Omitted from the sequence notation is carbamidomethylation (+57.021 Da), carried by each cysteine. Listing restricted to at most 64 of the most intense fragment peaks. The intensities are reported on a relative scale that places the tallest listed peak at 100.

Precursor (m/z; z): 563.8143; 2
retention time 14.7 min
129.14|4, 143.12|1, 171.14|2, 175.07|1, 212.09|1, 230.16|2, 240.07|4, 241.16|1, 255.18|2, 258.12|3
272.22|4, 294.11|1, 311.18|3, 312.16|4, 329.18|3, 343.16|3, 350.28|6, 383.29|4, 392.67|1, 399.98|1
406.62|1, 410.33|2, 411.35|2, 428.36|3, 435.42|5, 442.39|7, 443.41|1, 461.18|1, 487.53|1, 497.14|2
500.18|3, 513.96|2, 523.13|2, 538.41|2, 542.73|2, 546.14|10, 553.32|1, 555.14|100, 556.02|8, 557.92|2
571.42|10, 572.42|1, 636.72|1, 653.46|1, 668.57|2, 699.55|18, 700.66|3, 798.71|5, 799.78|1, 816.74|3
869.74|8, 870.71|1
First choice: QEAVKEVAPR
Match confidence: 0.99
Chemical formula: C48H83N15O16
Calculated monoisotopic mass: 1125.6142 Da
Error: -0.2 ppm
Matched intensity: 74%
Bonds covered: 8 of 9
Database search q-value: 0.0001
Protein: 4-hydroxy-3-methylbut-2-enyl diphosphate reductase (ispH, A0A1P8QTY5)
Protein positions: 229-238
Order taken from the database: P9-R10
Annotated peaks: b2-H2O 240.07 | b2 258.12 | y2 272.22 | b3-H2O 311.18 | b3-NH3 312.16 | b3 329.18 | y3 343.16 | y6++ 350.28 | b4 428.36 | y8++ 435.42 | y4 442.39 | y4 isotope 443.41 | y9++ 500.18 | p-H2O++ 555.14 | y5 571.42 | y5 isotope 572.42 | y6 699.55 | y6 isotope 700.66 | y7 798.71 | y7 isotope 799.78 | y8 869.74 | y8 isotope 870.71

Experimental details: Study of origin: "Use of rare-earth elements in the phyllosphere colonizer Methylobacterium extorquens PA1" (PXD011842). Sample species: Methylorubrum extorquens PA1. Proteins were digested with trypsin. Fragmentation was carried out by HCD, with Orbitrap Fusion as the instrument. Fragment m/z values are accurate only to about 0.5.